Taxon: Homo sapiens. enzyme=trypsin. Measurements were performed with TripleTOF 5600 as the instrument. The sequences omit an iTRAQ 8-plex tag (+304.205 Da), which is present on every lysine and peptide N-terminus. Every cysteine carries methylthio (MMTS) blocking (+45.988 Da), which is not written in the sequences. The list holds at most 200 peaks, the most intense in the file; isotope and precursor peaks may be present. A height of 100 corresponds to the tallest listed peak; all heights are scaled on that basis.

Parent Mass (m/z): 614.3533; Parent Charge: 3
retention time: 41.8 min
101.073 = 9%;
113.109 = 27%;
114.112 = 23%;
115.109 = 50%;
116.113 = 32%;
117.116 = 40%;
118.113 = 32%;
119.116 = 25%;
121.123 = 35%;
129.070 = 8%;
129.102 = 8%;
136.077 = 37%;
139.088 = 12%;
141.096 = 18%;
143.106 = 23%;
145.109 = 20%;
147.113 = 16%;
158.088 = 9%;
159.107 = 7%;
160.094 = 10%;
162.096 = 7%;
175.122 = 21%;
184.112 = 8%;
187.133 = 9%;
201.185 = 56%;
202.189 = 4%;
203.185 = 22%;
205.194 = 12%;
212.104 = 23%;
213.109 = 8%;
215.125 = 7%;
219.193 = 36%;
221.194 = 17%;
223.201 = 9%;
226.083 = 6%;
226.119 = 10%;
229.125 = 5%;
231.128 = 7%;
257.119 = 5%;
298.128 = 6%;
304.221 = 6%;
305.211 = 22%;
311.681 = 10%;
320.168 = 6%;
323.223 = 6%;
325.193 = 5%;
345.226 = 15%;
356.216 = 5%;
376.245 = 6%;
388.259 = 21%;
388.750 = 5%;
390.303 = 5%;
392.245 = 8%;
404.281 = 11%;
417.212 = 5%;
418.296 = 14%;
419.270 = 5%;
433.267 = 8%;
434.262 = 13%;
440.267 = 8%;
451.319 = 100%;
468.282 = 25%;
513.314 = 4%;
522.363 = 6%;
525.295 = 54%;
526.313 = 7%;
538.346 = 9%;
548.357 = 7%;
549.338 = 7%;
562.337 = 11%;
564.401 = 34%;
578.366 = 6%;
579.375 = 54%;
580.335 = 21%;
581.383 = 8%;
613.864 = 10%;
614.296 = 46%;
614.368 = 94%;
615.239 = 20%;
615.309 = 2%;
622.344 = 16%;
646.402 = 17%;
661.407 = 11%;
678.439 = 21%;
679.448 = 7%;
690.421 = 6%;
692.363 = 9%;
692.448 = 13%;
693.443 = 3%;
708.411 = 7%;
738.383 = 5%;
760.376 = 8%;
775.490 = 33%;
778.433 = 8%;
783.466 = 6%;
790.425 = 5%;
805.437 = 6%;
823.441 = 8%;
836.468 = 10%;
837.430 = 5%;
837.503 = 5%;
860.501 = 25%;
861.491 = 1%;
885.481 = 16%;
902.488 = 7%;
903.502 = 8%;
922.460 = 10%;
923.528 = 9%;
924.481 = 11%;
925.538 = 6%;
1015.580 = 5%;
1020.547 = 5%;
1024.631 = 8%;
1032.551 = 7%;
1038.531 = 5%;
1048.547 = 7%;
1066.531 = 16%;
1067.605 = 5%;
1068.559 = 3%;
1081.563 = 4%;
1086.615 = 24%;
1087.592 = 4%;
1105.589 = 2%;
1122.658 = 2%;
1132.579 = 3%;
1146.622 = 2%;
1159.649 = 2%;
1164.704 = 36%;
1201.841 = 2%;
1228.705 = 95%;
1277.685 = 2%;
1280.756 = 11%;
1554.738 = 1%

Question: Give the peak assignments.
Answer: y1 = 451.319, y2 = 564.401, y3 = 678.439, y4 = 775.490, y4++ = 388.259, y7 = 1122.658, b1 = 468.282, b2 = 525.295, b3 = 622.344, b6 = 903.502, b7 = 1066.531, y3-NH3 = 661.407, b6-H2O = 885.481, b7-H2O = 1048.547, immonium Y = 136.077, cleaved tag = 305.211, reporter = 113.109, reporter = 114.112, reporter = 115.109, reporter = 116.113, reporter = 117.116, reporter = 118.113, reporter = 119.116, y3 iso1 = 679.448

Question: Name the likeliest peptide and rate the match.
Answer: YGPPPSYPNLK (confidence 99%)

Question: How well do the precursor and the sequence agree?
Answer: Error in ppm: +2.0 (calculated m/z 614.3521).

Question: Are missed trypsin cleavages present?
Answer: There are none.

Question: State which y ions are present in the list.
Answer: y1, y2, y3, y4 and y7.

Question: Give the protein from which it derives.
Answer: Splicing factor 3B subunit 2 (SF3B2, Q13435), residues 639 to 649.